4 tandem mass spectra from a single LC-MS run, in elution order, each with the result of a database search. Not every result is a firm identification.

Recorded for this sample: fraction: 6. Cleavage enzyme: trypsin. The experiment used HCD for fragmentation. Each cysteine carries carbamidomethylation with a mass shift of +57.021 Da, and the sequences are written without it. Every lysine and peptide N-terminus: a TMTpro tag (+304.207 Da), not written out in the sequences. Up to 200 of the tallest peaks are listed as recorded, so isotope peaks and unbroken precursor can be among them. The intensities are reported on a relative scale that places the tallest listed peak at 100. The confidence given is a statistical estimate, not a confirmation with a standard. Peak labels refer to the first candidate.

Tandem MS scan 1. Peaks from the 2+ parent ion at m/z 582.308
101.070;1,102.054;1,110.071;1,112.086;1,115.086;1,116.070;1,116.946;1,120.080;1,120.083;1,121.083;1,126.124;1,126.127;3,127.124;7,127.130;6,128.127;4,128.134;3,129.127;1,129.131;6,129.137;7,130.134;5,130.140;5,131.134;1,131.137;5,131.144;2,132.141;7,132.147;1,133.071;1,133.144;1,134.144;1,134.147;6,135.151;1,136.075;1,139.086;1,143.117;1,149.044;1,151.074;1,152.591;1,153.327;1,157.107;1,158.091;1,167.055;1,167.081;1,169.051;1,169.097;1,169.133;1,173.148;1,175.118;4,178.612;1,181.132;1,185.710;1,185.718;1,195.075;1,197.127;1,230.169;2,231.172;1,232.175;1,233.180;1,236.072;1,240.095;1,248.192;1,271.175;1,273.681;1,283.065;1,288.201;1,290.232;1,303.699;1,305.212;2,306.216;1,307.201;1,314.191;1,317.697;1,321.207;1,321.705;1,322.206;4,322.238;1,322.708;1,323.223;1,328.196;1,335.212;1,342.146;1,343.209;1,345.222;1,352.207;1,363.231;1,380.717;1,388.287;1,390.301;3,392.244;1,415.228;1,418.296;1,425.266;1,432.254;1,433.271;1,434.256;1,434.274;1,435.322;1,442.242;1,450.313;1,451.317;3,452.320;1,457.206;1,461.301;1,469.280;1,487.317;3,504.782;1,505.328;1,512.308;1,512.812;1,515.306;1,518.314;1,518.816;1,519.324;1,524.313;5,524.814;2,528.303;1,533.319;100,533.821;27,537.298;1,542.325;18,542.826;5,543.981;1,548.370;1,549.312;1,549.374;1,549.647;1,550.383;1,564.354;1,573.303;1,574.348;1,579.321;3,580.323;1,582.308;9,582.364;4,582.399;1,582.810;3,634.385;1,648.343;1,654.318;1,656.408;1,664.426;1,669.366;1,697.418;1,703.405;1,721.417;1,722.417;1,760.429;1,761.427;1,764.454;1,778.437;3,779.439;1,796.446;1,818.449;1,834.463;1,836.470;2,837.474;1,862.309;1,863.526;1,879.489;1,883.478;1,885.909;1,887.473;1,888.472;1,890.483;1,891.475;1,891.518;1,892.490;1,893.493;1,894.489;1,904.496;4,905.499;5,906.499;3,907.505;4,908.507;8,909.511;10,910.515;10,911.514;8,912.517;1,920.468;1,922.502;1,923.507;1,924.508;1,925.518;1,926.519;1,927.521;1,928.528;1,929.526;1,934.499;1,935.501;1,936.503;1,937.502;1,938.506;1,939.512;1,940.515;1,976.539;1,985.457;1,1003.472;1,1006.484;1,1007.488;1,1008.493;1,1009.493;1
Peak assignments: 533.319 is prec-H3PO4²⁺ | 533.821 is prec-H3PO4²⁺+i | 582.308 is prec²⁺ | 127.124 is reporter ion | 129.137 is reporter ion | 132.141 is reporter ion | 129.131 is reporter ion | 127.130 is reporter ion | 134.147 is reporter ion | 130.134 is reporter ion | 131.137 is reporter ion | 130.140 is reporter ion | 128.127 is reporter ion | 175.118 is y1 | 128.134 is reporter ion | 778.437 is b5-H3PO4 | 126.127 is reporter ion | 582.810 is prec²⁺+i | 487.317 is b2-H3PO4 | 579.321 is y5 | 390.301 is a1 | 131.144 is reporter ion | 305.212 is tag ion | 418.296 is b1 | 648.343 is y6-H3PO4 | 891.518 is b6-H3PO4 | 634.385 is b3-H3PO4 | 345.222 is y3 | 721.417 is b4-H3PO4 | 432.254 is y4 | 158.091 is y1-NH3 | 120.080 is imm F | 573.303 is prec-H2O²⁺ | 328.196 is y3-NH3 | 779.439 is b5-H3PO4+i | 271.175 is y2-NH3 | 288.201 is y2 | 415.228 is y4-NH3 | 134.144 is reporter ion | 129.127 is reporter ion | 112.086 is imm R-NH3 | 580.323 is y5+i | 131.134 is reporter ion | 722.417 is b4-H3PO4+i | 132.147 is reporter ion | 157.107 is y1-H2O | 306.216 is tag ion+i | 126.124 is reporter ion | 135.151 is reporter ion | 133.144 is reporter ion | 121.083 is imm F+i
Ranked matches:
  LS[Phospho]FSGLR 98%
Calculated mass: 1162.6072 Da
Cleavages seen: 6 of 6
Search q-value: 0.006
Observed mass: 1162.601 Da
Order not shown by the fragments: none

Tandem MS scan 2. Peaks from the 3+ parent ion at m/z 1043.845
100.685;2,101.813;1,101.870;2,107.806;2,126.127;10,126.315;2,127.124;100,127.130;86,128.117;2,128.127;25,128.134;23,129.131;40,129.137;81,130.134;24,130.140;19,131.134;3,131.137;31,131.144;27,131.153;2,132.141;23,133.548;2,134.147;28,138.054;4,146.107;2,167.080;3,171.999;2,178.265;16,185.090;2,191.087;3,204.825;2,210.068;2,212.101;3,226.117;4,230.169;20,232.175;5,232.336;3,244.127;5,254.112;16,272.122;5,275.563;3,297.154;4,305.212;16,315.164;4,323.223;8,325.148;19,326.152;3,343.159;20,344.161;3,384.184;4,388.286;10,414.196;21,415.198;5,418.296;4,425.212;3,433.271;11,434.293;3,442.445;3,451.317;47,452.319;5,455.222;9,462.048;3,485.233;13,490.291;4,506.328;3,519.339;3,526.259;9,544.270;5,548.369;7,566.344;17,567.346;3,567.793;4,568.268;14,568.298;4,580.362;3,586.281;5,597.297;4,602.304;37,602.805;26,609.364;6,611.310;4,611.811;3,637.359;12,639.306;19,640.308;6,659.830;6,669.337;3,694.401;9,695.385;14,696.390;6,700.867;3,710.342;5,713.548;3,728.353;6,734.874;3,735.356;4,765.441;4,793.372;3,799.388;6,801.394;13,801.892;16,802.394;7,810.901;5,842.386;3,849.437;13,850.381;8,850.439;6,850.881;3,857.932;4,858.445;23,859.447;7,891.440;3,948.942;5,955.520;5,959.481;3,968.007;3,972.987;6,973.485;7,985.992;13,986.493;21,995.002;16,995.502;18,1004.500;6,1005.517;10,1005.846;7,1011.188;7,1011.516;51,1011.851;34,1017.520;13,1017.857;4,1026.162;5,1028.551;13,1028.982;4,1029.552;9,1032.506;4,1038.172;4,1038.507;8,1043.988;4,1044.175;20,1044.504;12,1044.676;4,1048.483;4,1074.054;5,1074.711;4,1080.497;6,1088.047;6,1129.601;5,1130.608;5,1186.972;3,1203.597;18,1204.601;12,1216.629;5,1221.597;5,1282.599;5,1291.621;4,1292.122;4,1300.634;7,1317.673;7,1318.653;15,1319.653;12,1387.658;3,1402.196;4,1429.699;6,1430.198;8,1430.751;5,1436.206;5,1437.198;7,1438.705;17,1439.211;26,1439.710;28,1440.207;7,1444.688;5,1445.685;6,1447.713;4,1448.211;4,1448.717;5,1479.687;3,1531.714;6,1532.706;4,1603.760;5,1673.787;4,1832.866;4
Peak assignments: 127.124 is reporter ion | 127.130 is reporter ion | 129.137 is reporter ion | 451.317 is y1 | 129.131 is reporter ion | 602.304 is b8-H3PO4²⁺ | 131.137 is reporter ion | 134.147 is reporter ion | 131.144 is reporter ion | 602.805 is b8-H3PO4²⁺+i | 128.127 is reporter ion | 130.134 is reporter ion | 128.134 is reporter ion | 132.141 is reporter ion | 130.140 is reporter ion | 1203.597 is b8-H3PO4 | 566.344 is y2 | 305.212 is tag ion | 801.892 is b12-H3PO4²⁺+i | 801.394 is b12-H3PO4²⁺ | 849.437 is b5 | 1204.601 is b8-H3PO4+i | 637.359 is b3 | 433.271 is b1 | 126.127 is reporter ion | 694.401 is y3 | 850.381 is b12²⁺ | 802.394 is b12-H3PO4²⁺+2i | 850.439 is b5+i | 609.364 is a3 | 452.319 is y1+i | 490.291 is b2 | 568.298 is b7²⁺+i | 857.932 is b13-H3PO4²⁺ | 567.793 is b7²⁺ | 567.346 is y2+i | 1479.687 is b10-H2O | 850.881 is b12²⁺+i | 434.293 is y1-NH3 | 131.134 is reporter ion
Ranked matches:
  QGFPDRES[Phospho]PVSDLTSTGLYQDK as its M+1 isotope 55%
  QGFPDRESPVS[Phospho]DLTSTGLYQDK as its M+1 isotope 35%
The site of the modification is ambiguous.
Observed mass: 3128.513 Da (M+1 peak)

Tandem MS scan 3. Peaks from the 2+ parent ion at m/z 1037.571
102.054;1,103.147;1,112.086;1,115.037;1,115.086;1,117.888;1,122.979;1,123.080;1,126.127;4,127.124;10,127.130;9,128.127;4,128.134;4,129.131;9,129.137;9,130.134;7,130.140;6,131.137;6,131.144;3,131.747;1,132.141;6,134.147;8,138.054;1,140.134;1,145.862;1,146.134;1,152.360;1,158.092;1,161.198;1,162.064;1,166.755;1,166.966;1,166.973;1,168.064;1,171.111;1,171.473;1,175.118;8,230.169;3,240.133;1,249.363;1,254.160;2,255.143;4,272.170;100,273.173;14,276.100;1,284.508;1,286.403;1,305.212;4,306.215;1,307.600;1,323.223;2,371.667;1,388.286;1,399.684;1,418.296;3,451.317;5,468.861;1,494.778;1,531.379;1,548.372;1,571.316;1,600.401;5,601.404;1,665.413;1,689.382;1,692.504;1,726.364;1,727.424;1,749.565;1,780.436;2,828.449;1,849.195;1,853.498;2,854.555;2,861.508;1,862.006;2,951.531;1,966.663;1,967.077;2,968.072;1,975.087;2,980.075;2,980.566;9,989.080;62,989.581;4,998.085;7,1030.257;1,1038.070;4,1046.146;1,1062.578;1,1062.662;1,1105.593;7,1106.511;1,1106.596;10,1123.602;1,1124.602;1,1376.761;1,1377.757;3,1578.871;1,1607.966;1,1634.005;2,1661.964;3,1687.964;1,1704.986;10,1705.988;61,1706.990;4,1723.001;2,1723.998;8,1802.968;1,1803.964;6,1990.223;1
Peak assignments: 272.170 is y2 | 273.173 is y2+i | 1704.986 is b14-H3PO4 | 127.124 is reporter ion | 129.131 is reporter ion | 127.130 is reporter ion | 129.137 is reporter ion | 134.147 is reporter ion | 175.118 is y1 | 1105.593 is y11-H2O | 130.134 is reporter ion | 132.141 is reporter ion | 130.140 is reporter ion | 131.137 is reporter ion | 600.401 is b3-H3PO4 | 255.143 is y2-NH3 | 128.127 is reporter ion | 126.127 is reporter ion | 128.134 is reporter ion | 305.212 is tag ion | 418.296 is b1 | 131.144 is reporter ion | 254.160 is y2-H2O | 780.436 is b11²⁺ | 1123.602 is y11 | 601.404 is b3-H3PO4+i | 1124.602 is y11+i | 951.531 is b5 | 1802.968 is b14 | 1376.761 is y13 | 531.379 is b2 | 306.215 is tag ion+i | 158.092 is y1-NH3 | 112.086 is imm R-NH3
Ranked matches:
  LLS[Phospho]PRPSLLTPAGDPR 99%
Calculated mass: 2073.1308 Da
Cleavages seen: 7 of 15
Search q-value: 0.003
Observed mass: 2073.127 Da
Order not shown by the fragments: P4-R5, P6-P11, A12-D14

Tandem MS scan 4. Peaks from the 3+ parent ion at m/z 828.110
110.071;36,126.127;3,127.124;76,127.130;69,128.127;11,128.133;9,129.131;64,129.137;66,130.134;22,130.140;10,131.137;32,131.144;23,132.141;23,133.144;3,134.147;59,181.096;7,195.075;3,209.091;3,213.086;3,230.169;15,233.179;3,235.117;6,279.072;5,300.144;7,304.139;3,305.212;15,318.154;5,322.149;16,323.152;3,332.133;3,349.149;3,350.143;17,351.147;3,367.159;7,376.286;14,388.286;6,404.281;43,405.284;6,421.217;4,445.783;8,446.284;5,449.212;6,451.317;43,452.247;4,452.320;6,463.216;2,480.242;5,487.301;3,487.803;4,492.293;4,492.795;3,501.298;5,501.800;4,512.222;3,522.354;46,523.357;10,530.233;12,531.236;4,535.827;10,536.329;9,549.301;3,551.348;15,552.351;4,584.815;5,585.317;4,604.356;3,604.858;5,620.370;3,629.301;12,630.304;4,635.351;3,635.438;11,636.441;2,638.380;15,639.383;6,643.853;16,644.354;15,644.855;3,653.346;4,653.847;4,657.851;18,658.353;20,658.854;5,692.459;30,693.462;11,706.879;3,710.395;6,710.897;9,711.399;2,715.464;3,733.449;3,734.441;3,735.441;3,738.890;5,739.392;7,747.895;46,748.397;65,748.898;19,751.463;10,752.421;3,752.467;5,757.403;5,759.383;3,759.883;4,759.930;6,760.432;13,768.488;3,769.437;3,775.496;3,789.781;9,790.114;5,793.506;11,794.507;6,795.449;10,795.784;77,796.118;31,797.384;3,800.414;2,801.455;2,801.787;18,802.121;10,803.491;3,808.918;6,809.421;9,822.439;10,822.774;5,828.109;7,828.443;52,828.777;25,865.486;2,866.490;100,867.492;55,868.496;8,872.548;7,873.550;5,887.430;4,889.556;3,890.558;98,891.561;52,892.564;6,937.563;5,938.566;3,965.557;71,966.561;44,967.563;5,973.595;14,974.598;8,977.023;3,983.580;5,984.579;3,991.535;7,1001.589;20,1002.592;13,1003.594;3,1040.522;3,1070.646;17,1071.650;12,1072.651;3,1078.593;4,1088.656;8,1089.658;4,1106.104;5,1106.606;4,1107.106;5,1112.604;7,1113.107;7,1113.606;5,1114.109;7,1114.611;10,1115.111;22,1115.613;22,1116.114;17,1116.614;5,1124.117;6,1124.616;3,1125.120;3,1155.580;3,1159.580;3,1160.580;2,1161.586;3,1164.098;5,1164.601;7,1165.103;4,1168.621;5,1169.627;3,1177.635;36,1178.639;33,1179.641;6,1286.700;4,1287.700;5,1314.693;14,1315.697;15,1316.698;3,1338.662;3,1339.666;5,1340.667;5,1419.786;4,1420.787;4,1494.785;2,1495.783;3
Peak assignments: 866.490 is b5 | 890.558 is y6 | 127.124 is reporter ion | 965.557 is b6 | 127.130 is reporter ion | 129.137 is reporter ion | 748.397 is b11-H3PO4²⁺+i | 129.131 is reporter ion | 134.147 is reporter ion | 867.492 is b5+i | 891.561 is y6+i | 522.354 is y2 | 747.895 is b11-H3PO4²⁺ | 966.561 is b6+i | 451.317 is y1 | 404.281 is b1 | 110.071 is imm H | 1177.635 is b8 | 1178.639 is b8+i | 131.137 is reporter ion | 692.459 is y4 | 131.144 is reporter ion | 132.141 is reporter ion | 130.134 is reporter ion | 658.353 is b9²⁺+i | 748.898 is b11-H3PO4²⁺+2i | 657.851 is b9²⁺ | 350.143 is PDH internal | 1070.646 is y8-H3PO4 | 551.348 is b2 | 638.380 is b3 | 1315.697 is b9+i | 305.212 is tag ion | 1314.693 is b9 | 973.595 is y7-H3PO4 | 376.286 is a1 | 1071.650 is y8-H3PO4+i | 793.506 is y5 | 128.127 is reporter ion | 693.462 is y4+i | 635.438 is y3 | 535.827 is y8-H3PO4²⁺ | 795.449 is prec-H3PO4³⁺ | 130.140 is reporter ion | 822.439 is prec-NH3³⁺ | 751.463 is b4 | 523.357 is y2+i | 536.329 is y8-H3PO4²⁺+i | 128.133 is reporter ion | 809.421 is y12²⁺+i | 710.897 is y11-H3PO4²⁺+i | 974.598 is y7-H3PO4+i | 445.783 is y6²⁺ | 868.496 is b5+2i | 872.548 is y6-H2O | 828.109 is prec³⁺ | 452.320 is y1+i | 759.930 is y12-H3PO4²⁺ | 1179.641 is b8+2i | 405.284 is b1+i | 892.564 is y6+2i | 710.395 is y11-H3PO4²⁺ | 639.383 is b3+i | 808.918 is y12²⁺ | 449.212 is VPDH internal | 235.117 is HP internal | 794.507 is y5+i | 584.815 is y8²⁺ | 967.563 is b6+2i | 658.854 is b9²⁺+2i | 279.072 is PT[Phospho] internal | 822.774 is prec-NH3³⁺+i | 752.467 is b4+i | 1287.700 is a9+i | 873.550 is y6-H2O+i | 937.563 is a6 | 446.284 is y6²⁺+i | 1168.621 is y8 | 653.346 is y9²⁺ | 759.883 is y11²⁺+i | 585.317 is y8²⁺+i | 653.847 is y9²⁺+i | 552.351 is b2+i | 1286.700 is a9 | 1419.786 is y11-H3PO4 | 487.803 is y7-H3PO4²⁺+i | 1420.787 is y11-H3PO4+i | 487.301 is y7-H3PO4²⁺ | 938.566 is a6+i | 1495.783 is b11-H3PO4+i | 604.356 is y9-H3PO4²⁺ | 1169.627 is y8+i | 733.449 is b4-H2O | 351.147 is PDH internal+i | 126.127 is reporter ion | 213.086 is PD internal | 759.383 is y11²⁺ | 1316.698 is b9+2i | 775.496 is y5-H2O | 620.370 is b3-H2O | 133.144 is reporter ion | 1072.651 is y8-H3PO4+2i | 463.216 is FSLD internal | 1494.785 is b11-H3PO4 | 711.399 is y11-H3PO4²⁺+2i | 636.441 is y3+i
Ranked matches:
  VFSLDVPDHPT[Phospho]PTGLAK 99%
Calculated mass: 2481.3166 Da
Cleavages seen: 14 of 16
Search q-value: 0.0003
Observed mass: 2481.308 Da
Order not shown by the fragments: P7-D8, P10-T11